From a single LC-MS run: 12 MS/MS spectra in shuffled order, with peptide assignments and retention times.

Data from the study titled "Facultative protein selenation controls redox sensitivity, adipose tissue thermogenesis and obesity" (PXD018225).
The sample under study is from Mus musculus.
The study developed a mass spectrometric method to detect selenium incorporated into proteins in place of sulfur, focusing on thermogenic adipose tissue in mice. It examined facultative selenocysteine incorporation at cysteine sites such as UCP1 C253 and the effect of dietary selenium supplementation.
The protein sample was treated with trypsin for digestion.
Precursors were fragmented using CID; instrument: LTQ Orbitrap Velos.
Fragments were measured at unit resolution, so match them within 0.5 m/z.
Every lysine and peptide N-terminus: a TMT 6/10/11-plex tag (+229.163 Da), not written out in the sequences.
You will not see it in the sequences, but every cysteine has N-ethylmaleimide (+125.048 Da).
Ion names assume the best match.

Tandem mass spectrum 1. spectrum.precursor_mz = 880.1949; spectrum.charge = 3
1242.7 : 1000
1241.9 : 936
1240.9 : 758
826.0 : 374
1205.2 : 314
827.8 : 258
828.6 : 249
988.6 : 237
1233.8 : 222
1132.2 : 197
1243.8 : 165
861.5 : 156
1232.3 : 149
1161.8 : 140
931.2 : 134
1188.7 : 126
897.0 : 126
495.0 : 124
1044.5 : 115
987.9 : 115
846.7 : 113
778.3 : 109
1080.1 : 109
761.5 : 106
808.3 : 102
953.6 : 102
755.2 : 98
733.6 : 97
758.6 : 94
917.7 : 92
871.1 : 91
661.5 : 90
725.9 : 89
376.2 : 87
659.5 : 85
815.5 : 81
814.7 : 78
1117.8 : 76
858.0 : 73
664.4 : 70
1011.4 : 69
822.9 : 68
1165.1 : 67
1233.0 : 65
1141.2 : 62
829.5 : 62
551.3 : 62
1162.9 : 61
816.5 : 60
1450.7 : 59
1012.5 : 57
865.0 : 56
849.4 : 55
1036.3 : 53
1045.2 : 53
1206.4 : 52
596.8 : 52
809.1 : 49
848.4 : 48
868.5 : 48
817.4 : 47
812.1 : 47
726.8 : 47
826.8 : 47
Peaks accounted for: 826.0 -> b11++, 988.6 -> y5, 1132.2 -> b15++, 861.5 -> b12++, 1161.8 -> y15++, 931.2 -> y11++, 1188.7 -> y7, 897.0 -> b13++, 495.0 -> y5++, 1044.5 -> y13++, 987.9 -> y12++, 846.7 -> y3, 778.3 -> b5, 1080.1 -> y14++, 761.5 -> b10++, 953.6 -> b14++, 755.2 -> b15+++, 733.6 -> y2, 917.7 -> y4, 661.5 -> b8++, 725.9 -> b9++, 376.2 -> y1, 659.5 -> y8++, 1117.8 -> y6, 664.4 -> b4, 551.3 -> b3, 1450.7 -> b9, 596.8 -> b7++
Hits:
#1 SYALNGKEEAEAALKK - 0.99
Elution time: 39.1 minutes

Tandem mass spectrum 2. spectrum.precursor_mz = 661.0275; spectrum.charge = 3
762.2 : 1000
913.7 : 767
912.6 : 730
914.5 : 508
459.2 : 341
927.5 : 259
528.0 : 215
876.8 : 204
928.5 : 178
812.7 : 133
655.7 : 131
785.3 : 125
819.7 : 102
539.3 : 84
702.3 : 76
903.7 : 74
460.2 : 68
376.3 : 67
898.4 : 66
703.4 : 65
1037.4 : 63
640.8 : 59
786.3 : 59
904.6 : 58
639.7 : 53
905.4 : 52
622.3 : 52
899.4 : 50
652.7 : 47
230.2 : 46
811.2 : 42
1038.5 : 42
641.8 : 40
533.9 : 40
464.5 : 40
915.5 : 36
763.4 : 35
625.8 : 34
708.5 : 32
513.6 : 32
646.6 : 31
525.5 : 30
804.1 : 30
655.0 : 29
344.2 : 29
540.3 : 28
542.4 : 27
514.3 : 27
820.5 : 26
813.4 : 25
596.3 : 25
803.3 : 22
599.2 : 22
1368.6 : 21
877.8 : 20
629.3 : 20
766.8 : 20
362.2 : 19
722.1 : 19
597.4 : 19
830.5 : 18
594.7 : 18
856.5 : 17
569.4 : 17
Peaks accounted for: 762.2 -> y9++, 459.2 -> b2, 927.5 -> y5, 528.0 -> b6++, 928.5 -> y5 13C, 785.3 -> b4, 819.7 -> y10++, 539.3 -> y2, 702.3 -> y3, 460.2 -> b2 13C, 376.3 -> y1, 898.4 -> b5, 786.3 -> b4 13C, 622.3 -> b3, 464.5 -> y5++, 344.2 -> b1, 540.3 -> y2 13C, 542.4 -> y6++, 813.4 -> y4-NH3, 803.3 -> b10++, 830.5 -> y4
Hits:
#1 NDYYIRPQYYK - 0.99
Elution time: 28.4 minutes

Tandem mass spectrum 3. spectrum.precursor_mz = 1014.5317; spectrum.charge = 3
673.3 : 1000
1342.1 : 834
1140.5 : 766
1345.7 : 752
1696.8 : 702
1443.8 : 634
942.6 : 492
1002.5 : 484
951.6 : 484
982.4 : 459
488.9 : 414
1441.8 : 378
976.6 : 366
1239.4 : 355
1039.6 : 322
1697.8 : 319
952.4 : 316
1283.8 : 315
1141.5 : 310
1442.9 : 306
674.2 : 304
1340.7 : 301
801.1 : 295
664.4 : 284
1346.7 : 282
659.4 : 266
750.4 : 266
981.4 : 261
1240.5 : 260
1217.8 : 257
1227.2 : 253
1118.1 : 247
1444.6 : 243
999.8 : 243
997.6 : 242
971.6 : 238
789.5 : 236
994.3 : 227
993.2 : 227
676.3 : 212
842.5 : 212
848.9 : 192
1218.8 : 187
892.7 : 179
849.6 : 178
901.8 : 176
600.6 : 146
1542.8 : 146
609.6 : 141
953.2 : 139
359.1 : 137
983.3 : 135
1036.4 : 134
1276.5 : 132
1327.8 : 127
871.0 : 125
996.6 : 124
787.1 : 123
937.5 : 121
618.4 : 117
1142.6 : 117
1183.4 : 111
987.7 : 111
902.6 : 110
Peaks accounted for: 673.3 -> b8++, 1342.1 -> y23++ or b21++, 1140.5 -> y10, 1345.7 -> b8, 1696.8 -> y16, 942.6 -> b14-H2O++, 951.6 -> b14++, 488.9 -> b4++, 1441.8 -> y13, 976.6 -> b4, 1239.4 -> y11, 1039.6 -> y9, 1697.8 -> y16 13C, 1283.8 -> b20-H2O++, 1141.5 -> y10 13C, 1442.9 -> y13 13C, 1340.7 -> y12, 1346.7 -> b8 13C, 750.4 -> b10++, 1240.5 -> y11 13C, 1217.8 -> b7, 1227.2 -> b19++, 1118.1 -> b17-H2O++, 789.5 -> y7, 993.2 -> b15-H2O++, 676.3 -> y6, 842.5 -> b12-H2O++, 848.9 -> y16++, 1218.8 -> b7 13C, 901.8 -> b13++, 1542.8 -> y14, 609.6 -> b7++, 359.1 -> y3 or b1, 1036.4 -> b16-H2O++, 1276.5 -> y22++, 1183.4 -> b18++
Hits:
#1 EMKEPGSQPGTTTVTSYLSMVPSR - 0.99
Elution time: 62.4 minutes

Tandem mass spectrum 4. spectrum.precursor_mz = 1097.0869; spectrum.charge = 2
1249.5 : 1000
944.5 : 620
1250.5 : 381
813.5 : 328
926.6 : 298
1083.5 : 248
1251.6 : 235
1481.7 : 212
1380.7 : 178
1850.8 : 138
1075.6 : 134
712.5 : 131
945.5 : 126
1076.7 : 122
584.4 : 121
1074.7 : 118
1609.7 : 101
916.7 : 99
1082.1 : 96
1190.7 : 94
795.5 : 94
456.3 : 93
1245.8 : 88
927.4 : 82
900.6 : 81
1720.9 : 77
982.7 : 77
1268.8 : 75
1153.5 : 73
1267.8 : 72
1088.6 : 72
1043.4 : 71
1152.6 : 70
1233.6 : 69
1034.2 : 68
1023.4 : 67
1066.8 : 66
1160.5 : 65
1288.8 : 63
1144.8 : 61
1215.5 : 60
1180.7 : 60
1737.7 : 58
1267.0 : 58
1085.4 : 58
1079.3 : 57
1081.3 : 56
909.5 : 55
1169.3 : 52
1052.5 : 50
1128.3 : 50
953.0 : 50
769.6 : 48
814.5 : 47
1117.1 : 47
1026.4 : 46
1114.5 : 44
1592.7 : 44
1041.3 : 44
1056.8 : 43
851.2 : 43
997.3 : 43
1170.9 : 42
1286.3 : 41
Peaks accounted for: 1249.5 -> y10, 944.5 -> b6, 1250.5 -> y10 13C, 813.5 -> b5, 926.6 -> y7 or b6-H2O, 1481.7 -> y12, 1380.7 -> y11, 1850.8 -> y15, 712.5 -> b4, 945.5 -> b6 13C, 584.4 -> b3, 1609.7 -> y13, 916.7 -> a6, 795.5 -> b5-H2O, 456.3 -> b2, 1720.9 -> y14-NH3, 1267.8 -> b9, 1152.6 -> y9, 1023.4 -> b7-H2O, 1737.7 -> y14, 909.5 -> y7-NH3, 814.5 -> b5 13C, 1592.7 -> y13-NH3
Hits:
#1 ILQQTMPPEQSFFLER - 0.99
Elution time: 91.4 minutes

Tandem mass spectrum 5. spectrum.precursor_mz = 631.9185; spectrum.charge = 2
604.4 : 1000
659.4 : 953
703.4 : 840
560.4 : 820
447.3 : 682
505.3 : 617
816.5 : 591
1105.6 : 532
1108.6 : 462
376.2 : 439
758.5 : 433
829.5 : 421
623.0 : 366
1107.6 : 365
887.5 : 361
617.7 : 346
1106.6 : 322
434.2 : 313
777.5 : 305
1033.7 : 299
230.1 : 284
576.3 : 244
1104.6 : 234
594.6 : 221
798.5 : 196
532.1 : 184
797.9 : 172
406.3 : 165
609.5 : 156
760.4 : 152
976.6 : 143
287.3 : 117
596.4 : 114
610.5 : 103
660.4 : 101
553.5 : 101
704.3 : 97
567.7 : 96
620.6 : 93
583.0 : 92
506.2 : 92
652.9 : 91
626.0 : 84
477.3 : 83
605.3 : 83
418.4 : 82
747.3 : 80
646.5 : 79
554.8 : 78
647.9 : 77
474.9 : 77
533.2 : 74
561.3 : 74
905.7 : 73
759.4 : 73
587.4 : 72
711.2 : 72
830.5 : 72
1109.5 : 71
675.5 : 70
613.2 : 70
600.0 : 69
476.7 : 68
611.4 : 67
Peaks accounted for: 604.4 -> b4, 659.4 -> y4, 703.4 -> b5, 560.4 -> y3, 447.3 -> y2, 505.3 -> b3, 816.5 -> b6, 376.2 -> y1, 758.5 -> y5, 829.5 -> y6, 623.0 -> precursor-H2O++, 887.5 -> b7, 434.2 -> b2, 798.5 -> b6-H2O, 976.6 -> y7, 287.3 -> b1, 660.4 -> y4 13C, 704.3 -> b5 13C, 506.2 -> b3 13C, 477.3 -> a3, 605.3 -> b4 13C, 561.3 -> y3 13C, 759.4 -> y5 13C, 830.5 -> y6 13C, 675.5 -> a5
Hits:
#1 GFAVVLAK - 0.99
Elution time: 56.1 minutes

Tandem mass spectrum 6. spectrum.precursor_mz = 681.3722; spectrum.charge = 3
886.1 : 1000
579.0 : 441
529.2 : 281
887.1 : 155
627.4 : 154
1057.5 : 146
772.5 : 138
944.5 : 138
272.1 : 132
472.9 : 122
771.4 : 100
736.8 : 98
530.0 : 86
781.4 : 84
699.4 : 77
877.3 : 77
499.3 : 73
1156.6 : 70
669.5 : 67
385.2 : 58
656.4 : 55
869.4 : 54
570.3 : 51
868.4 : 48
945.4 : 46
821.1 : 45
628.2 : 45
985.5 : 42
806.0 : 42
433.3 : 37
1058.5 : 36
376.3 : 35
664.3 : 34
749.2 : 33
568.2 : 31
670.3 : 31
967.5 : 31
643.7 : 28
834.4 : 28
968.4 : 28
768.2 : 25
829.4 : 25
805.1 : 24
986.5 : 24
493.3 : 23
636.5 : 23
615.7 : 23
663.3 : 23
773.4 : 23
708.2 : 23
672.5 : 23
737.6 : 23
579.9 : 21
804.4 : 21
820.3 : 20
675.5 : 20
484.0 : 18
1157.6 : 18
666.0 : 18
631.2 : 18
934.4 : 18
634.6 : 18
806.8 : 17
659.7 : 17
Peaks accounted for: 886.1 -> b14++, 579.0 -> b7++, 529.2 -> b6++, 627.4 -> y6, 1057.5 -> b6, 772.5 -> b12++, 944.5 -> b5, 272.1 -> y2, 472.9 -> b5++, 771.4 -> y8, 736.8 -> b11++, 781.4 -> b4, 499.3 -> y4, 1156.6 -> b7, 385.2 -> y3, 869.4 -> y9-NH3, 570.3 -> y5, 868.4 -> y9-H2O, 945.4 -> b5 13C, 628.2 -> y6 13C, 985.5 -> y10, 1058.5 -> b6 13C, 967.5 -> y10-H2O, 829.4 -> b13++, 986.5 -> y10 13C, 493.3 -> y10++, 636.5 -> b8++, 1157.6 -> b7 13C
Hits:
#1 LPCIYLVDSGGANLPR - 0.99
Elution time: 110.1 minutes

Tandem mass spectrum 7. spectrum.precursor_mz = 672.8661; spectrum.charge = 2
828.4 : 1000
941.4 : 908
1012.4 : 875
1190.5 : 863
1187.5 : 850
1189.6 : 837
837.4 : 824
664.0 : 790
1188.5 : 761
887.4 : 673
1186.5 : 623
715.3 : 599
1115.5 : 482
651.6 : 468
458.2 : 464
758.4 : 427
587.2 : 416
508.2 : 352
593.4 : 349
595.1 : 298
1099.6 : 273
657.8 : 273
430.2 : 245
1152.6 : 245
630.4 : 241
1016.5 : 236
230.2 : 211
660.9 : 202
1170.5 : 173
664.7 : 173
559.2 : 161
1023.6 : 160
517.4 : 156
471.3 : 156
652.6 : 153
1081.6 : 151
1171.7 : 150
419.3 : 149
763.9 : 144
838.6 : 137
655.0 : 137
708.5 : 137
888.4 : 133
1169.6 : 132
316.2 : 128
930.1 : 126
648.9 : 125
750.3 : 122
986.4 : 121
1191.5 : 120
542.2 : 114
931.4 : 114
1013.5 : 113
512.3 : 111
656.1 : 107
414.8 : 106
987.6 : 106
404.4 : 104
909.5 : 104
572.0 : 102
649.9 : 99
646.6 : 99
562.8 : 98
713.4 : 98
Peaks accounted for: 828.4 -> b4, 941.4 -> b5, 1012.4 -> b6, 664.0 -> precursor-H2O++, 887.4 -> y8, 715.3 -> b3, 458.2 -> b1, 758.4 -> y7, 587.2 -> b2, 1099.6 -> b7, 430.2 -> a1, 1152.6 -> b8-H2O, 630.4 -> y6, 1170.5 -> b8, 559.2 -> a2, 517.4 -> y5, 1081.6 -> b7-H2O, 1171.7 -> b8 13C, 888.4 -> y8 13C, 1013.5 -> b6 13C
Hits:
#1 CEQLLASAR - 0.99
Elution time: 34.4 minutes

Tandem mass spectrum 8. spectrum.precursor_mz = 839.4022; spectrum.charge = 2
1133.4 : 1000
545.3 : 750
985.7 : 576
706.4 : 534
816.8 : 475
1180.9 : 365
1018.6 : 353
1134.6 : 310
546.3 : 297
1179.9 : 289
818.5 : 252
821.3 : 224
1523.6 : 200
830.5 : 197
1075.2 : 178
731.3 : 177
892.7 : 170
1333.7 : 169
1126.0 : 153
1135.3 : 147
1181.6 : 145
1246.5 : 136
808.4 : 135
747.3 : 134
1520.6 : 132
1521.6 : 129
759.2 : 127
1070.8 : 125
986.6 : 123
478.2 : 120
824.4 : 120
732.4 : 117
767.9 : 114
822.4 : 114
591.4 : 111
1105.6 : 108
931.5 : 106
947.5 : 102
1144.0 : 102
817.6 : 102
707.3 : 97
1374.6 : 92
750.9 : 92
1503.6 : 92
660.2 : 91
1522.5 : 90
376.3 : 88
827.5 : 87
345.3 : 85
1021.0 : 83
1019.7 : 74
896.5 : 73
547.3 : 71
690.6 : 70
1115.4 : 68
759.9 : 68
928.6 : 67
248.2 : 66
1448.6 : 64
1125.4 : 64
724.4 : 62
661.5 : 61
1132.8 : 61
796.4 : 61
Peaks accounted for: 1133.4 -> b8, 545.3 -> y4 or a2, 1018.6 -> y9, 1134.6 -> b8 13C, 818.5 -> b5, 830.5 -> precursor-H2O++, 731.3 -> b4, 1333.7 -> y11, 1246.5 -> b9, 747.3 -> y6, 1105.6 -> y10, 931.5 -> b6, 947.5 -> y8, 1374.6 -> b10, 1503.6 -> b11, 660.2 -> b3 or y5, 345.3 -> b1, 1019.7 -> y9 13C, 1115.4 -> b8-H2O
Hits:
#1 DCSASLSDLQER - 0.99
Elution time: 35.1 minutes

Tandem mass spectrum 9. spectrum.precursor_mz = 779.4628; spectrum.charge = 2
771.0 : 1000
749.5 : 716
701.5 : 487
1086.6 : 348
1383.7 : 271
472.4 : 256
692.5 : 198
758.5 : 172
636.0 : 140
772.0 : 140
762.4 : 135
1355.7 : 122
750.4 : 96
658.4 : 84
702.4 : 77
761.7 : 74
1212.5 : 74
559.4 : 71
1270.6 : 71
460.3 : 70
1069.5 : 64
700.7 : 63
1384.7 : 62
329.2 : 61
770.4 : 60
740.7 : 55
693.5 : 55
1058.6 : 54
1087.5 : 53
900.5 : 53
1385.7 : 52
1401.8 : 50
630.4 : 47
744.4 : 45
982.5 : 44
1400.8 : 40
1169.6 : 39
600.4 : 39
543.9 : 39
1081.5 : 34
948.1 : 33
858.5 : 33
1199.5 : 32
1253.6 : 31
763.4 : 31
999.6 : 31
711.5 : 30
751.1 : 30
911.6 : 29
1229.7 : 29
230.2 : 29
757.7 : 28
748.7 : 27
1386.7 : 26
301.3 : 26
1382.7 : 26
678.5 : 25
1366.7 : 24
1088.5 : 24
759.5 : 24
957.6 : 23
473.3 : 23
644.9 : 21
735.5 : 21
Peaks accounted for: 1086.6 -> b8, 1383.7 -> b11, 472.4 -> y4, 692.5 -> b11++, 636.0 -> b10++, 1355.7 -> a11, 658.4 -> y6, 559.4 -> b3, 1270.6 -> b10, 460.3 -> b2, 1069.5 -> b8-NH3, 1384.7 -> b11 13C, 329.2 -> b1, 1058.6 -> a8, 1087.5 -> b8 13C, 900.5 -> b6, 630.4 -> b4, 744.4 -> b5, 982.5 -> y9-NH3, 1081.5 -> y10-NH3, 1199.5 -> b9, 1253.6 -> b10-NH3, 999.6 -> y9, 911.6 -> y8-NH3, 1229.7 -> y11, 301.3 -> a1, 1366.7 -> b11-NH3, 957.6 -> b7, 473.3 -> y4 13C
Hits:
#1 VMVANRGEIAIR - 0.99
Elution time: 27.1 minutes

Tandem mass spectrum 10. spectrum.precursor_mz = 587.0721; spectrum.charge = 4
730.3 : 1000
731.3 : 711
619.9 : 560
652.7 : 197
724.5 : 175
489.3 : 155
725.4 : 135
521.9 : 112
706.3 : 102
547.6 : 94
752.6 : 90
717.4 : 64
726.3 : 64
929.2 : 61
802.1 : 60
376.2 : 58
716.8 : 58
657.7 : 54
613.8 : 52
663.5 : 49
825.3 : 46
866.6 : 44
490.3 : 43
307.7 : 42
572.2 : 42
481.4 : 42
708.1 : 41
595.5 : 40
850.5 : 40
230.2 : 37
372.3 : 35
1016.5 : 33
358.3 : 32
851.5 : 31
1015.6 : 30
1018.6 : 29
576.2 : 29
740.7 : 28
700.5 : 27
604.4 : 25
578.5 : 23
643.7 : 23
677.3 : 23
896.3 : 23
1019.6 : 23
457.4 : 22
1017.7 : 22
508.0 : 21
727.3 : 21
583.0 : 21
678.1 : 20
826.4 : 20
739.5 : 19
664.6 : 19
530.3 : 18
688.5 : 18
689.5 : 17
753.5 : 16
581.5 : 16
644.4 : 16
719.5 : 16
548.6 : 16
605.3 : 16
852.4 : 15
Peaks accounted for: 619.9 -> b10+++, 652.7 -> y6++, 489.3 -> y2, 521.9 -> b6++, 752.6 -> y8++, 929.2 -> b10++, 802.1 -> y9++, 376.2 -> y1, 866.6 -> y10++, 490.3 -> y2 13C, 604.4 -> y3
Hits:
#1 CREVAENCKDIK - 0.99
Elution time: 28.4 minutes

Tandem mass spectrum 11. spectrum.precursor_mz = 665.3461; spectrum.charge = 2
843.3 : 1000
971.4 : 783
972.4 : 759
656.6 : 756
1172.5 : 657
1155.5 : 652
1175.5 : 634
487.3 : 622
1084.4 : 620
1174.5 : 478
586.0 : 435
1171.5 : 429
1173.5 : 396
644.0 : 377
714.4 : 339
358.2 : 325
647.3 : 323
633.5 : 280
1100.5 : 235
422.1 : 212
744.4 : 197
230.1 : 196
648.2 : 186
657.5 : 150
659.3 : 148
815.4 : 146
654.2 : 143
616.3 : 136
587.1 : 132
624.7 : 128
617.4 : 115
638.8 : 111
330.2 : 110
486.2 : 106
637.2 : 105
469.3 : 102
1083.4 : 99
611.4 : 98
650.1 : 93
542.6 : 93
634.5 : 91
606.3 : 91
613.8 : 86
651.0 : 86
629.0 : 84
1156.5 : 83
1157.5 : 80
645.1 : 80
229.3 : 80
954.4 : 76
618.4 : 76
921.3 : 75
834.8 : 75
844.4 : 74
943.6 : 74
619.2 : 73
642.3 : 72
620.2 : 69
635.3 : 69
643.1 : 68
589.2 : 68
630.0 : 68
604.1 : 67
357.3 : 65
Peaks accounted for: 843.3 -> b4, 971.4 -> b5, 972.4 -> y7, 656.6 -> precursor-H2O++, 1155.5 -> b7, 487.3 -> y4, 1084.4 -> b6, 714.4 -> b3, 358.2 -> b1, 744.4 -> y6, 616.3 -> y5, 330.2 -> a1, 469.3 -> y4-H2O, 1156.5 -> b7 13C, 844.4 -> b4 13C
Hits:
#1 QCQEQIAR - 0.99
Elution time: 17.6 minutes

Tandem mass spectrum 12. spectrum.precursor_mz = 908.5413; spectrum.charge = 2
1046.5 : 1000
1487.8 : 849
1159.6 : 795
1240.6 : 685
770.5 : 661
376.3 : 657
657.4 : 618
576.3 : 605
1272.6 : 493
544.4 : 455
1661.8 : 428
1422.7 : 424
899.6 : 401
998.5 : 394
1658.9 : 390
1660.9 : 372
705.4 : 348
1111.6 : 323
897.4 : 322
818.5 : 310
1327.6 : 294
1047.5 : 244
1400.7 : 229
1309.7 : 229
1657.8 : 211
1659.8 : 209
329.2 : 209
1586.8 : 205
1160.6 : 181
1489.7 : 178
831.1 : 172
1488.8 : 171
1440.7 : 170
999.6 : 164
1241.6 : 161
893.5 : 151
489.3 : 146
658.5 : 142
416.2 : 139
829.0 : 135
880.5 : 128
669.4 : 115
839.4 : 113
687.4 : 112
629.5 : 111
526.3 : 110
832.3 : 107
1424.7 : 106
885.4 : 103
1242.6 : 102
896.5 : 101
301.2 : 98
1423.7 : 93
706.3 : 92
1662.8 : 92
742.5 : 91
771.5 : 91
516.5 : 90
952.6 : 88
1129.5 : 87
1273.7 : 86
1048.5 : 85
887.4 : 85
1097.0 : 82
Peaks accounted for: 1046.5 -> y6, 1487.8 -> y10, 1159.6 -> y7, 1240.6 -> b8, 770.5 -> b5, 376.3 -> y1, 657.4 -> b4, 576.3 -> y3, 1272.6 -> y8, 544.4 -> b3, 1422.7 -> b10-H2O, 899.6 -> precursor-H2O++, 998.5 -> b6, 705.4 -> y4, 1111.6 -> b7, 818.5 -> y5, 1327.6 -> b9, 1047.5 -> y6 13C, 1400.7 -> y9, 1309.7 -> b9-H2O, 329.2 -> b1, 1160.6 -> y7 13C, 1488.8 -> y10 13C, 1440.7 -> b10, 999.6 -> b6 13C, 1241.6 -> b8 13C, 489.3 -> y2, 658.5 -> b4 13C, 416.2 -> b2, 687.4 -> y4-H2O, 526.3 -> b3-H2O, 301.2 -> a1, 706.3 -> y4 13C, 771.5 -> b5 13C, 1273.7 -> y8 13C
Hits:
#1 VSQLLCLESIK - 0.99
Elution time: 103.5 minutes